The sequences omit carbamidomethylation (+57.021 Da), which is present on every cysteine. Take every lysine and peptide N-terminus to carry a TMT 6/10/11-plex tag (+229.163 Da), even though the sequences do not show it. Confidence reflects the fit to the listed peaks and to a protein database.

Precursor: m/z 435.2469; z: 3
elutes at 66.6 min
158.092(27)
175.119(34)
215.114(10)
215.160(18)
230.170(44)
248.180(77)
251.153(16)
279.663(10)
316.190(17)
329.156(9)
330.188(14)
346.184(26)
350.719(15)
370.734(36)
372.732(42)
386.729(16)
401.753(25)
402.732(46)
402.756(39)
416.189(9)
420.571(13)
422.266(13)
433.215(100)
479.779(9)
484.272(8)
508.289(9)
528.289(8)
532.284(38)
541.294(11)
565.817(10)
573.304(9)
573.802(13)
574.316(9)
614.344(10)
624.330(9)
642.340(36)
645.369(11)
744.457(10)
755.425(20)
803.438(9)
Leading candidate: RDGTVLSGGGR
Match confidence: leaning
Other possibilities: RDGTLVSGGGR (doubtful)
Two adjacent residues could be the other way round.
Assignments for the first candidate:
158.092(27) y1-17
175.119(34) y1
215.114(10) y2-17
215.160(18) ?
230.170(44) cleaved tag
248.180(77) ?
251.153(16) b2^2
279.663(10) b3^2
316.190(17) ?
329.156(9) y4-17
330.188(14) b4^2
346.184(26) y4
350.719(15) ?
370.734(36) ?
372.732(42) ?
386.729(16) ?
401.753(25) ?
402.732(46) ?
402.756(39) ?
416.189(9) y5-17
420.571(13) ?
422.266(13) ?
433.215(100) y5
479.779(9) b7^2
484.272(8) b2-17
508.289(9) b8^2
528.289(8) y6-18
532.284(38) ?
541.294(11) b3-17
565.817(10) ?
573.304(9) ?
573.802(13) ?
574.316(9) ?
614.344(10) ?
624.330(9) ?
642.340(36) b4-17
645.369(11) y7
744.457(10) ?
755.425(20) ?
803.438(9) y9

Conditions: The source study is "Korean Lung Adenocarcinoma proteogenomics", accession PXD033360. The sample was sourced from Homo sapiens. Conditions of this sample: material: lung tissue; clinical group: never-smoker lung adenocarcinoma without EGFR or ALK alteration; extract: tryptic peptides, high-pH reversed-phase fraction, global proteome; fraction: 3. For digestion, trypsin was used. Precursors were fragmented using HCD; instrument: Q Exactive.